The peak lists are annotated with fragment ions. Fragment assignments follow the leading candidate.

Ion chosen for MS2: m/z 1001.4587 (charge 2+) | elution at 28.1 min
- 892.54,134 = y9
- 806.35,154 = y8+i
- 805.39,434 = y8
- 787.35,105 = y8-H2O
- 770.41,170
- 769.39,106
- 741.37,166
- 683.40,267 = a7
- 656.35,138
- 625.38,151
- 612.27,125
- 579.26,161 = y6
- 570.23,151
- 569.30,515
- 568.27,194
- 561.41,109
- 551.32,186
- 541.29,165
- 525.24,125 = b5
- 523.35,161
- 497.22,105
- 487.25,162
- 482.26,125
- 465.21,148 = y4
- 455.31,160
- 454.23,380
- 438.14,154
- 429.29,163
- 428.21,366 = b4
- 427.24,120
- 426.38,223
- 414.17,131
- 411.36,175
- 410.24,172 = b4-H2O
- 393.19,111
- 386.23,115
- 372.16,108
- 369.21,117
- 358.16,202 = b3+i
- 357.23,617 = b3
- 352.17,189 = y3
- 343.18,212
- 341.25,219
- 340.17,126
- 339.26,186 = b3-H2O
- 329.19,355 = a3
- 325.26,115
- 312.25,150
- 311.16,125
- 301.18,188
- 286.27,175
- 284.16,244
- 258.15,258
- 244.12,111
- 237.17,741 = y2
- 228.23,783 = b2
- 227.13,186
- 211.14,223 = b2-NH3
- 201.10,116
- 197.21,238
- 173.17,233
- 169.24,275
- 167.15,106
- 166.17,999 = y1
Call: VQEAPVSGNLDSPEGGLDAM[Oxidation], probability 0.99
Modifications: oxidation on M20
Elemental formula: C82H132N22O34S
Theoretical neutral mass: 2000.8997 Da
Error: +1.6 ppm
Species: Apis mellifera
Cleavage: one end was not made by the enzyme
Order taken from the database: V1-Q2, V6-D11, P13-E14

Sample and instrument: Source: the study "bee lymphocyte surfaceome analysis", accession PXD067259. Sampled organism(s): Apis mellifera. The sample: material: hemocytes; extract: cell-surface tryptic shaving peptides. Proteins were proteolysed with trypsin. The spectra come from Orbitrap Exploris 240, and fragmentation was by HCD. Fragment masses are of low resolution, good to about 0.5 m/z.